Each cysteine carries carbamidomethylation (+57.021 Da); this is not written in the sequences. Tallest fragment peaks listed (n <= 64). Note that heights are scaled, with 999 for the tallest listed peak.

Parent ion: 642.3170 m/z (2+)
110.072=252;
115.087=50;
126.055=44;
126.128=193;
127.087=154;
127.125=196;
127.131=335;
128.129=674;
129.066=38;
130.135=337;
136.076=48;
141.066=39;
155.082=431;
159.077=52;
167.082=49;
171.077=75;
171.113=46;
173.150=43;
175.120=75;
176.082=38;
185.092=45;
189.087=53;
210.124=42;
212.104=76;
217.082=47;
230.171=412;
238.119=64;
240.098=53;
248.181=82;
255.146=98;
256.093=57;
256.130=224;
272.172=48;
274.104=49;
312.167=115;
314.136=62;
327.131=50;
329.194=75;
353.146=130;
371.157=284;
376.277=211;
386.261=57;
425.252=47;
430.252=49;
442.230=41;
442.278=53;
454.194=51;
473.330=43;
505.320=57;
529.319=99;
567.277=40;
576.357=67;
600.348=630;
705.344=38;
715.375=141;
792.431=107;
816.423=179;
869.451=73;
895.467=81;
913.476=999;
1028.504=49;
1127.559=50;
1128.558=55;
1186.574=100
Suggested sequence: no confident match
Neutral mass: 1282.619 Da

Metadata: Sample: Mus musculus. Conditions of this sample: strain: C57BL/6J; material: pancreatic islets.